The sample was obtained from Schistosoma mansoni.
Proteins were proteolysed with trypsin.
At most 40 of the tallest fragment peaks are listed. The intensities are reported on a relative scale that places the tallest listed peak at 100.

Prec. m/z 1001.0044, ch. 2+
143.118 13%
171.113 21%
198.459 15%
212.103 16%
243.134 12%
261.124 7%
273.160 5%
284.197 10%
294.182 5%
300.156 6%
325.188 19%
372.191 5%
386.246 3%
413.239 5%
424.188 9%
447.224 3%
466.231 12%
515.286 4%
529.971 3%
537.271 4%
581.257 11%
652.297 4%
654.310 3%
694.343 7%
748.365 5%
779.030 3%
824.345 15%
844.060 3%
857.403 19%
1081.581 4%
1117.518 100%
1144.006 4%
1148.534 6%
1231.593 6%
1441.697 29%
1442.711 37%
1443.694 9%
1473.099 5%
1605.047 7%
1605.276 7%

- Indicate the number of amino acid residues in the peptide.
  Its length is 17 residues.

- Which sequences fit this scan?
  LGLEFPNLPYYIDGDFK (very strong)

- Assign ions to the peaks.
  1117.518: y9, 1442.711: y12 13C, 1441.697: y12, 171.113: b2, 325.188: internal PNL, 857.403: y7, 212.103: internal PN, 143.118: a2, 243.134: internal LE, 466.231: y4, 581.257: y5, 284.197: b3, 424.188: internal PYY, 261.124: internal PY, 694.343: y6, 300.156: internal GLE, 748.365: internal PNLPYY, 294.182: y2, 413.239: b4, 652.297: internal PYYID, 537.271: internal LPYY, 447.224: internal GLEF

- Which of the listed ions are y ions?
  y2, y4, y5, y6, y7, y9 and y12.

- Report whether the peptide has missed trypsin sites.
  Zero missed sites.